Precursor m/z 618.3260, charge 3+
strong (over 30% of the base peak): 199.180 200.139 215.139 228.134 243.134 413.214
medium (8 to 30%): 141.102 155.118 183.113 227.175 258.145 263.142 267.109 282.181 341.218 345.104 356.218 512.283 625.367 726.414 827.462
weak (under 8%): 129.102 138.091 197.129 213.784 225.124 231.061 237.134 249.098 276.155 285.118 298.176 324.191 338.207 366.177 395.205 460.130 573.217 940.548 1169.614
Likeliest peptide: NLILDDGGDLTTLVHEK
Estimated confidence: 0.99
PTMs: none | Monoisotopic mass: 1851.9578 Da | Intensity explained: 70% | Species: Saccharomyces cerevisiae | Measured neutral mass: 1851.956 Da
Interpreted peaks: 129.102 is y1-H2O; 197.129 is LT-H2O internal; 199.180 is LI-CO internal; 200.139 is a2; 215.139 is LT internal; 227.175 is LI internal; 228.134 is b2; 231.061 is DD internal; 237.134 is VH internal; 249.098 is HE-H2O internal; 258.145 is y2-H2O; 267.109 is HE internal; 276.155 is y2; 324.191 is b3-NH3; 341.218 is b3; 345.104 is DDGG internal; 366.177 is VHE internal; 395.205 is y3-H2O; 413.214 is y3; 512.283 is y4; 625.367 is y5; 726.414 is y6; 827.462 is y7; 940.548 is y8; 1169.614 is y11

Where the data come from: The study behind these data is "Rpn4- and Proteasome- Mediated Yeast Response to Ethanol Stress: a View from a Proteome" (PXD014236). The biological source of the sample is Saccharomyces cerevisiae. The sample: medium: YPD. Digestion protease: trypsin. Spectrometer: Q Exactive HF.